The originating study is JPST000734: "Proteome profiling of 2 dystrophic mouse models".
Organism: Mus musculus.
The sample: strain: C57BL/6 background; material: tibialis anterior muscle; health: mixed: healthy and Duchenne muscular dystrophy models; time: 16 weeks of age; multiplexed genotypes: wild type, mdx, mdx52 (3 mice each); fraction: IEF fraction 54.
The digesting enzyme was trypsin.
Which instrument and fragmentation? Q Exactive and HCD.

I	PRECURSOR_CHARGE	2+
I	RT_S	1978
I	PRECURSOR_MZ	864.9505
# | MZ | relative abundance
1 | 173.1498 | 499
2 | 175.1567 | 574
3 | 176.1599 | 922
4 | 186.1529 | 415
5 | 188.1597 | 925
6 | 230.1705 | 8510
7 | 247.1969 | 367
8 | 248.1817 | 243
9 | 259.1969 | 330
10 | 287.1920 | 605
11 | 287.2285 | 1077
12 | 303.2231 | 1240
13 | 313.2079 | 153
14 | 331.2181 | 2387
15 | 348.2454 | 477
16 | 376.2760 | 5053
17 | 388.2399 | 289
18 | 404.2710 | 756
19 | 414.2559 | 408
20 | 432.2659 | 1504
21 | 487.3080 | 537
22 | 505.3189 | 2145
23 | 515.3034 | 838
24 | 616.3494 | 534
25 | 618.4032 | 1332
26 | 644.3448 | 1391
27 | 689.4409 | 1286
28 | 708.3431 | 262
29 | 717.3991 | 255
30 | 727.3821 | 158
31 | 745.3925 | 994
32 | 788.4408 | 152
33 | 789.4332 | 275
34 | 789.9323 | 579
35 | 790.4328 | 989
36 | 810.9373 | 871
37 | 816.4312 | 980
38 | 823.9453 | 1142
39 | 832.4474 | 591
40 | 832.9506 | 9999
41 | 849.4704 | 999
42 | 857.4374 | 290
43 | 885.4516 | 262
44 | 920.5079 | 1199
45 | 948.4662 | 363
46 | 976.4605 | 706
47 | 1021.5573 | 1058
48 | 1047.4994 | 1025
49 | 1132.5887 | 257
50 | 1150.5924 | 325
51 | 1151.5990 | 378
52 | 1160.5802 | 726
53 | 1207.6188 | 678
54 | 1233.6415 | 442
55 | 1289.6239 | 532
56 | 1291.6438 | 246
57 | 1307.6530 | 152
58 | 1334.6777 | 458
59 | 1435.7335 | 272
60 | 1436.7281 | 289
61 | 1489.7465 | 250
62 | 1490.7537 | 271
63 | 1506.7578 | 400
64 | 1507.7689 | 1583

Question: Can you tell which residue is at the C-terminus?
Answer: Lysine, i.e. K.

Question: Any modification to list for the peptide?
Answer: Yep: a TMT 6/10/11-plex tag on the N-terminus, oxidation on M3, carbamidomethylation on C7 and a TMT 6/10/11-plex tag on K11.

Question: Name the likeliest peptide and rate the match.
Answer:
  (+229.16)-TTM(+15.99)ETAC(+57.02)ALEK(+229.16), 99%

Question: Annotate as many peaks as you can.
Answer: {"230.1705": "intact tag", "303.2231": "a1", "331.2181": "b1", "376.2760": "y1", "404.2710": "a2", "414.2559": "b2-H2O", "432.2659": "b2", "487.3080": "y2-H2O", "505.3189": "y2", "515.3034": "b3-CH4SO", "618.4032": "y3", "644.3448": "b4-CH4SO", "689.4409": "y4", "708.3431": "b4", "745.3925": "b5-CH4SO", "816.4312": "b6-CH4SO", "832.4474": "y5-NH3", "832.9506": "precursor-CH4SO++", "849.4704": "y5", "920.5079": "y6", "976.4605": "b7-CH4SO", "1021.5573": "y7", "1047.4994": "b8-CH4SO", "1132.5887": "y8-H2O", "1150.5924": "y8", "1151.5990": "y8 isotope", "1160.5802": "b9-CH4SO", "1233.6415": "y9-CH4SO", "1289.6239": "b10-CH4SO", "1334.6777": "y10-CH4SO"}

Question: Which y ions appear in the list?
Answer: y1, y2, y3, y4, y5, y6, y7 and y8.

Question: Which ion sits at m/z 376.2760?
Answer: m/z 376.2760, ion y1, the last residue (K), charge 1+.